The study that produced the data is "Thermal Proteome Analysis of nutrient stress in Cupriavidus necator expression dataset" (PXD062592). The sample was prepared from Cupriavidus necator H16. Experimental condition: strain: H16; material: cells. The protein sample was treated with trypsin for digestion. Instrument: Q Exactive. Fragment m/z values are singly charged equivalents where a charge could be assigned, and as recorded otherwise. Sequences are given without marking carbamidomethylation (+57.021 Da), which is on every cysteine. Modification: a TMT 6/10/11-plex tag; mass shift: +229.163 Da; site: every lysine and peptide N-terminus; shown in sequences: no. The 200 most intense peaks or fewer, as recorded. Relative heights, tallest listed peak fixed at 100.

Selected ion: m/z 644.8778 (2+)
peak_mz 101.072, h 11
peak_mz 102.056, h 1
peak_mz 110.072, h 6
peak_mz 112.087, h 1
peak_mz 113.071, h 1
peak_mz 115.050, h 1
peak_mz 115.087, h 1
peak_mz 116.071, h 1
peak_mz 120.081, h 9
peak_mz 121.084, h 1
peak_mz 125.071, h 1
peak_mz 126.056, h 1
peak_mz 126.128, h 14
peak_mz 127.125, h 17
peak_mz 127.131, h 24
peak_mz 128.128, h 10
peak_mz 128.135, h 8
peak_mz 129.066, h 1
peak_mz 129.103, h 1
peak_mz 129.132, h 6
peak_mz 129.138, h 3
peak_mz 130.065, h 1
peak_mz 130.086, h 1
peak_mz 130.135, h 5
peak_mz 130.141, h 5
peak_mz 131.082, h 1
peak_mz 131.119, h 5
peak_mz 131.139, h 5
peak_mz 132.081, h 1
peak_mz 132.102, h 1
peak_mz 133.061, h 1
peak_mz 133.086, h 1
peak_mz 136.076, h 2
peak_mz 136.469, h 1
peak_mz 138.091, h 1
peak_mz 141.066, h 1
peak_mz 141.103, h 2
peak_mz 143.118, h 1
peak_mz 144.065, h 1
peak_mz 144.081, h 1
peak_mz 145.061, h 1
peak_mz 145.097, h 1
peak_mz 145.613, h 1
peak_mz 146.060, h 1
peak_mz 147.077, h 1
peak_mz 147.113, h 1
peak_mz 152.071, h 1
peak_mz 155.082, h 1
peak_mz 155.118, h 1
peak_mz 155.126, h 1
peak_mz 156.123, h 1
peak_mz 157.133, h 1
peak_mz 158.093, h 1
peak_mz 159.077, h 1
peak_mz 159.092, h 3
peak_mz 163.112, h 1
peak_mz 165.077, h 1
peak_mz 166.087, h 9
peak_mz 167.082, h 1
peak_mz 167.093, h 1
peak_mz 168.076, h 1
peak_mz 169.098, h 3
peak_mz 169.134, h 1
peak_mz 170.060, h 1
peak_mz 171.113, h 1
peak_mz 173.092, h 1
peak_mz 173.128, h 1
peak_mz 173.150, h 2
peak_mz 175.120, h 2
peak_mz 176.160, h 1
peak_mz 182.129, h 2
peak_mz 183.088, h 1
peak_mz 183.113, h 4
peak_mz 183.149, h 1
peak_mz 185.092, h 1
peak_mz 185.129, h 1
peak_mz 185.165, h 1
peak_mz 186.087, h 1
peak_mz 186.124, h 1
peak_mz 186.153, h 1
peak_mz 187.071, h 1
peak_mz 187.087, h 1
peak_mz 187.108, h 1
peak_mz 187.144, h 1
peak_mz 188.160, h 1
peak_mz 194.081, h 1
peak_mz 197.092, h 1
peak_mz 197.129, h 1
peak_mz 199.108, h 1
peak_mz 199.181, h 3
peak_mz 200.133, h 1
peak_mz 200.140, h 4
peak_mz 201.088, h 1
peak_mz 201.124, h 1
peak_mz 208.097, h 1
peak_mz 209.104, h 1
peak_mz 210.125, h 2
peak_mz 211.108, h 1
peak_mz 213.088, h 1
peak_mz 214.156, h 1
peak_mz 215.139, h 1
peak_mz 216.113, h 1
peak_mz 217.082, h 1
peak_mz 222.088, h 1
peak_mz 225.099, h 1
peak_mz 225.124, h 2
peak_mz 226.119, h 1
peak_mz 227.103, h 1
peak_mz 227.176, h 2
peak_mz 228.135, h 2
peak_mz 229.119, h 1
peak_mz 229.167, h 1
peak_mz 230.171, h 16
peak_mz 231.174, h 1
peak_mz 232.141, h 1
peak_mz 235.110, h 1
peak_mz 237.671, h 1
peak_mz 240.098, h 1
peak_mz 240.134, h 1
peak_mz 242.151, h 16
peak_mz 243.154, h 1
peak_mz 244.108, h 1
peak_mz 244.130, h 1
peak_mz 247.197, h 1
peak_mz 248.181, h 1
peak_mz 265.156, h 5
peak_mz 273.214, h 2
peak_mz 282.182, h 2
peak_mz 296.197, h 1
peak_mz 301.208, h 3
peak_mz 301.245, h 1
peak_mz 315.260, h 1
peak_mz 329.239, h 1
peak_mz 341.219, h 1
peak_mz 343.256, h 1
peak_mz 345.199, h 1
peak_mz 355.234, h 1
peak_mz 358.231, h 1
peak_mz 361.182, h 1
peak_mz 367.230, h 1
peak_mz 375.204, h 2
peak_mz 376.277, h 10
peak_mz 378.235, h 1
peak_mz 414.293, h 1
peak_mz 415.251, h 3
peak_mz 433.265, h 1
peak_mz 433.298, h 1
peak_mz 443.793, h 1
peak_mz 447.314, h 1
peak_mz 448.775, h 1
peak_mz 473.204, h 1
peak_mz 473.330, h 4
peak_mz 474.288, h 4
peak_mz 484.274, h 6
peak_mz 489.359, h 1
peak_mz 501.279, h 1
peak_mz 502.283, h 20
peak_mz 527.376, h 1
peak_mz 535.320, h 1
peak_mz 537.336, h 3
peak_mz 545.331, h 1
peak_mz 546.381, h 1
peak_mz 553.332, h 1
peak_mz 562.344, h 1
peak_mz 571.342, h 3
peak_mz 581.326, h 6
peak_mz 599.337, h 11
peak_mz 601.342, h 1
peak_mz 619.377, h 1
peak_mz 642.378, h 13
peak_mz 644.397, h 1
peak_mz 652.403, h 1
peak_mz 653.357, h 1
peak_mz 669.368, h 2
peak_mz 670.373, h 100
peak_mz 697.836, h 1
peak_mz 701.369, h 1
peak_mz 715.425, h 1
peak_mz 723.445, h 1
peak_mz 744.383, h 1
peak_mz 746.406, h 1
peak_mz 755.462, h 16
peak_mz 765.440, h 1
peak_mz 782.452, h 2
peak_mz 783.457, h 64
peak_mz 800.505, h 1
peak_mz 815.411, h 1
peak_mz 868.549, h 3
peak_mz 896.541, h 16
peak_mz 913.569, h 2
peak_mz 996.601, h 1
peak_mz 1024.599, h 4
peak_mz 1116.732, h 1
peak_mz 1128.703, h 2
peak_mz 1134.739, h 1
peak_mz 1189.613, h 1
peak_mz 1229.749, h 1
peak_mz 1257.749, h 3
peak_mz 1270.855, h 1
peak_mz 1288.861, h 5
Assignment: AGGSPAILQVF
ID confidence: 0.99
Alternative assignments: none
PTMs: only the fixed ones; Precursor mass error: +1.6 ppm; Explained intensity: 77%; Bonds covered: 10 of 10; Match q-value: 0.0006; Species: Cupriavidus necator; Residues the ladder does not order: none
Marked peaks: Q immonium at 101.072 | int GG at 115.050 | F immonium at 120.081 | F immonium iso1 at 121.084 | tag reporter at 126.128 | tag reporter at 127.125 | tag reporter at 127.131 | tag reporter at 128.128 | tag reporter at 128.135 | tag reporter at 129.132 | tag reporter at 129.138 | tag reporter at 130.135 | tag reporter at 130.141 | tag reporter at 131.139 | int PA-CO at 141.103 | int GS at 145.061 | int AI-CO at 157.133 | y1 at 166.087 | int SP-H2O at 167.082 | y1 iso1 at 167.093 | int PA at 169.098 | int SP at 185.092 | int AI at 185.129 | int IL-CO at 199.181 | int QV-CO at 200.140 | int LQ-CO at 214.156 | int IL at 227.176 | int QV at 228.135 | cleaved tag at 230.171 | cleaved tag iso1 at 231.174 | int LQ at 242.151 | int LQ iso1 at 243.154 | y2 at 265.156 | a1 at 273.214 | int PAI at 282.182 | b1 at 301.208 | int LQV at 341.219 | int ILQ at 355.234 | b2 at 358.231 | y3-H2O at 375.204 | b3 at 415.251 | a4 at 474.288 | b4-H2O at 484.274 | b4 at 502.283 | a5 at 571.342 | b5-H2O at 581.326 | b5 at 599.337 | y5 at 619.377 | a6 at 642.378 | b6 at 670.373 | a7 at 755.462 | b7-H2O at 765.440 | b7 at 783.457 | a8 at 868.549 | b8 at 896.541 | a9 at 996.601 | b9 at 1024.599